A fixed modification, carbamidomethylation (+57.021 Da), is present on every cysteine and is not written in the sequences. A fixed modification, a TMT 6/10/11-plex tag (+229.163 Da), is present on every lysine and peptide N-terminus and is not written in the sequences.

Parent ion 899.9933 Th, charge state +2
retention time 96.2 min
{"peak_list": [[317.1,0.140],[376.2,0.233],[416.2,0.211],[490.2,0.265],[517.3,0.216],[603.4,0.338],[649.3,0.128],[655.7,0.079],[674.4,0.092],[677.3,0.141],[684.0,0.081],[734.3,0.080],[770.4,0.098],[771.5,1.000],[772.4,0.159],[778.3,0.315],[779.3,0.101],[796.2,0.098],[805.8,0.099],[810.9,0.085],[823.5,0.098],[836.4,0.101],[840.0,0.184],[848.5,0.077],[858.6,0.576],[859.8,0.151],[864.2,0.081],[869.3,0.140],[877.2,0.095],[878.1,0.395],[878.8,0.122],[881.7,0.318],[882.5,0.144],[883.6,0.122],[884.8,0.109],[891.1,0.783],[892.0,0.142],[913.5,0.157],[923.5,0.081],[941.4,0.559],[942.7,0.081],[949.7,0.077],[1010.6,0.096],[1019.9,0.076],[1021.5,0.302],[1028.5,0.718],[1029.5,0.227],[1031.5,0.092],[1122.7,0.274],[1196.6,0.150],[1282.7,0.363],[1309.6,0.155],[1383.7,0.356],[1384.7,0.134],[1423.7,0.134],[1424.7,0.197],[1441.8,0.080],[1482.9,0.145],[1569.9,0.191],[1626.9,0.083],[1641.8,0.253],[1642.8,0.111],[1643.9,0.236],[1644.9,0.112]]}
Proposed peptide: SVTCTYSPALNK
Confidence in the match: near certain, 99%
Mods: only the fixed ones
Elemental formula: C73[13C]8H133N17[15N]2O24S
Theoretical neutral mass: 1797.9701 Da
Mass error: +1.1 ppm
Explained intensity: 66%
Bonds covered: 11 of 11
Organism: Homo sapiens
Observed mass: 1797.972 Da
Residues the ladder does not order: none
Ions assigned: [(317.1, "b1"), (376.2, "y1"), (416.2, "b2"), (490.2, "y2"), (517.3, "b3"), (603.4, "y3"), (649.3, "a4"), (674.4, "y4"), (677.3, "b4"), (771.5, "y5"), (772.4, "y5 iso1"), (778.3, "b5"), (779.3, "b5 iso1"), (858.6, "y6"), (859.8, "y6 iso1"), (891.1, "parent-H2O++"), (913.5, "a6"), (923.5, "b6-H2O"), (941.4, "b6"), (1021.5, "y7"), (1028.5, "b7"), (1029.5, "b7 iso1"), (1122.7, "y8"), (1196.6, "b9"), (1282.7, "y9"), (1309.6, "b10"), (1383.7, "y10"), (1384.7, "y10 iso1"), (1423.7, "b11"), (1482.9, "y11")]

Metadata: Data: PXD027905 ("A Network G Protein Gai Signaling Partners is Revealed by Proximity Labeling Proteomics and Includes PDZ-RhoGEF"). organism=Homo sapiens. Peptides were generated by digestion with trypsin. Fragmentation was carried out by CID, with Orbitrap Fusion as the instrument. MS2 resolution: low (0.5 m/z tolerance).